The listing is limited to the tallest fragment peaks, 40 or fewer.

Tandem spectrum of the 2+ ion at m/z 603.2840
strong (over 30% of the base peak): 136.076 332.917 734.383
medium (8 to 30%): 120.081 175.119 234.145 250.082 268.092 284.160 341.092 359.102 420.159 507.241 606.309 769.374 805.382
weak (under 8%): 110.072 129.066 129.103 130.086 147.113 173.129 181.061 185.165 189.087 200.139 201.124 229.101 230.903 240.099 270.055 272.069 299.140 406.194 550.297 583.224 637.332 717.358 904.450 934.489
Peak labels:
- 175.119: y1
- 550.297: y4
- 637.332: y5
- 734.383: y6
- 934.489: y8
- 272.069: b2
- 359.102: b3
- 717.358: y6-17
- 341.092: b3-18
- 120.081: imm(F)
Possible identities:
#1 [-17.0265]-QC[+57.0215]SLPSFVER 0.99
Chemical formula: C52H80N14O17S; Mass error: -1.0 ppm; Backbone bonds with an ion: 6 of 9; Precursor neutral mass: 1204.553 Da

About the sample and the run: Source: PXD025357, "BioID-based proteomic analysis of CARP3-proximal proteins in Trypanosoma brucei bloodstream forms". The sample comes from Trypanosoma brucei. Recorded for this sample: material: cells; time: bloodstream form. Proteins were digested with trypsin. The instrument used was Q Exactive. Multiply charged fragments may be listed at their singly charged m/z, since the data were charge-deconvoluted.